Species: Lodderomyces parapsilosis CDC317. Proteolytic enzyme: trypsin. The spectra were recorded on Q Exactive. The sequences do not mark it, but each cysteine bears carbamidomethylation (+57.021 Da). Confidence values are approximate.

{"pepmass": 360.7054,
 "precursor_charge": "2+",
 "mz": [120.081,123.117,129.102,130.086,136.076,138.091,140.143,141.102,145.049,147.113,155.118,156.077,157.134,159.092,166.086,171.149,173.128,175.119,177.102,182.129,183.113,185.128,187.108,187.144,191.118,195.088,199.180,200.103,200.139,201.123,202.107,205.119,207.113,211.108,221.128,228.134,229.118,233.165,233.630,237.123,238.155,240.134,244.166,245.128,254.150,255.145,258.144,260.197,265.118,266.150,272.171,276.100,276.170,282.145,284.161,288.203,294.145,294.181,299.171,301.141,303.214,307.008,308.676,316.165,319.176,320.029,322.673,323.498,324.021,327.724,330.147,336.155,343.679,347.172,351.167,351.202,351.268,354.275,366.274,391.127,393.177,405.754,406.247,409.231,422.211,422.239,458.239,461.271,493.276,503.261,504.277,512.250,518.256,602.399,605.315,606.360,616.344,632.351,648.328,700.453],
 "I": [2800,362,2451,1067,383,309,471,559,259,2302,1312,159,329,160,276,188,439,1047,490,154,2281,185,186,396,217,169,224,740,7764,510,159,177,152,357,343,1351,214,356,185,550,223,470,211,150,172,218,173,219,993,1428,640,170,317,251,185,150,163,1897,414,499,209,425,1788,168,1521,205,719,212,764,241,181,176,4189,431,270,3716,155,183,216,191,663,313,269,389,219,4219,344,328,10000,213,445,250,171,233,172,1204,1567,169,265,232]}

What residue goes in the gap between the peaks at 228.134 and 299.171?
Delta = 71.037; match: alanine (A) (residue mass 71.037).

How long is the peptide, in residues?
It has 7 residues.

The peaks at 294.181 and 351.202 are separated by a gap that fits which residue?
gap=57.021; residue=glycine (G); residue mass=57.021

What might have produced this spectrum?
- NLAAGFK | 99%

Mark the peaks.
- 120.081: immonium F
- 129.102: y(1)-H2O
- 130.086: y(1)-NH3
- 147.113: y(1)
- 157.134: internal-LA-CO
- 185.128: internal-LA
- 200.103: internal-AAG
- 200.139: a(2)
- 211.108: b(2)-NH3
- 228.134: b(2)
- 276.170: y(2)-H2O
- 282.145: b(3)-NH3
- 294.181: y(2)
- 299.171: b(3)
- 347.172: internal-AAGF
- 351.202: y(3)
- 422.239: y(4)
- 493.276: y(5)
- 606.360: y(6)

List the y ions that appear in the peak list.
y1, y2, y3, y4, y5 and y6.

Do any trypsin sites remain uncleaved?
The peptide contains none.

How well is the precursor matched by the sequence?
Calculation gives m/z 360.7056, hence an error of -0.5 ppm.